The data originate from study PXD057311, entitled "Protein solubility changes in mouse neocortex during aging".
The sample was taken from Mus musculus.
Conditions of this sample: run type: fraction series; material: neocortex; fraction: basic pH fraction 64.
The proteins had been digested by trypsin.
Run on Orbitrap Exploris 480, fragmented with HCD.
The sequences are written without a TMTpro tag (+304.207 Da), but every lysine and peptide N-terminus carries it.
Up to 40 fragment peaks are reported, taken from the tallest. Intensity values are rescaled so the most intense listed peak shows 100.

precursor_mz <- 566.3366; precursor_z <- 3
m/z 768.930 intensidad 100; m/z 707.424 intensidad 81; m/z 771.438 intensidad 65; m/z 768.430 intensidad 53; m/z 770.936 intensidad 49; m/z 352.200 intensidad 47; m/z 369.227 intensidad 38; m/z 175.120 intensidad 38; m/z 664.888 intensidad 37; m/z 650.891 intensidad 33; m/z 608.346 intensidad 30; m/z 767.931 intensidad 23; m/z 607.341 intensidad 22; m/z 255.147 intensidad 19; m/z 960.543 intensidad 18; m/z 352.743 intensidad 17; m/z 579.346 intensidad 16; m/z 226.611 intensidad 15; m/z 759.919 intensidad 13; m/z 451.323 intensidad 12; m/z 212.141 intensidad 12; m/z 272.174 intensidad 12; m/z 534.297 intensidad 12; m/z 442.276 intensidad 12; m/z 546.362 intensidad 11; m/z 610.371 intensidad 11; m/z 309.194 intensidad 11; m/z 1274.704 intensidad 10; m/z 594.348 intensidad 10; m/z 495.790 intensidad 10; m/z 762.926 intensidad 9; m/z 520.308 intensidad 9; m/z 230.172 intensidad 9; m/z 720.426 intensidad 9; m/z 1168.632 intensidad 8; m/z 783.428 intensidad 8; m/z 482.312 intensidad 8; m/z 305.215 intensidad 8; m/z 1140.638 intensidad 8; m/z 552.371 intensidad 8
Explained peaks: y1 (175.120), y2 (272.174), y3 (369.227), y4 (482.312), y6 (610.371), y7 (707.424), b2 (520.308), b3 (607.341), b4 (720.426), b6(2+) (495.790), b9(2+) (608.346), b10(2+) (664.888), y2-NH3 (255.147), y3-NH3 (352.200), y9-NH3 (960.543), y12-NH3 (1274.704), a3 (579.346), tag ion (305.215)
Proposed peptides:
1. TNSLNRPGALPPR (99%)
PTMs: only the fixed ones | Monoisotopic mass: 1695.9705 Da | Error: +10.3 ppm | Explained intensity: 46% | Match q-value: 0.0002 | Organism: Mus musculus | Measured neutral mass: 1695.988 Da